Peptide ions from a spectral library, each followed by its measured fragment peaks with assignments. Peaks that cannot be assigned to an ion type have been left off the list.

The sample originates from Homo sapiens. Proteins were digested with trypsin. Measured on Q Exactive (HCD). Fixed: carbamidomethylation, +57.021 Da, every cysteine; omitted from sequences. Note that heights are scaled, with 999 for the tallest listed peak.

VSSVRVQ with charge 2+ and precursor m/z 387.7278
1. 130.050(49) (y1-NH3)
2. 147.076(64) (y1)
3. 159.113(320) (a2)
4. 169.097(29) (b2-H2O)
5. 187.108(142) (b2)
6. 256.128(16) (b3-H2O)
7. 343.208(53) (int. SVR)
8. 385.217(36) (y3-NH3)
9. 402.246(94) (y3)
10. 430.241(36) (int. SSVR)
11. 442.275(17) (int. SVRV)
12. 501.314(138) (y4)
13. 529.308(70) (b5)
14. 571.320(30) (y5-NH3)
15. 588.346(672) (y5)
16. 657.369(57) (y6-H2O)
17. 658.349(51) (y6-NH3)
18. 675.378(999) (y6)
Probability correct: 99%

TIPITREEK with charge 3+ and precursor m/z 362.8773
1. 129.102(84) (y1-H2O)
2. 130.086(58) (y1-NH3)
3. 147.113(60) (y1)
4. 183.149(356) (int. IP-CO)
5. 187.144(999) (a2)
6. 197.129(19) (b2-H2O)
7. 211.144(49) (int. IP)
8. 215.140(86) (b2)
9. 258.144(41) (y2-H2O)
10. 276.156(33) (y2)
11. 291.499(50) (y7^3)
12. 331.677(20) (y5^2)
13. 371.240(12) (int. ITR)
14. 387.191(18) (y3-H2O)
15. 388.221(44) (y6^2)
16. 405.202(10) (y3)
17. 427.739(28) (y7-H2O^2)
18. 436.746(262) (y7^2)
19. 468.295(18) (int. PITR)
20. 516.243(24) (int. TREE)
21. 561.299(21) (y4)
22. 597.335(37) (int. PITRE)
23. 644.337(45) (y5-H2O)
24. 645.323(49) (y5-NH3)
25. 662.346(358) (y5)
26. 726.378(53) (int. PITREE)
27. 757.421(35) (y6-H2O)
28. 758.408(30) (y6-NH3)
29. 775.431(241) (y6)
Probability correct: 99%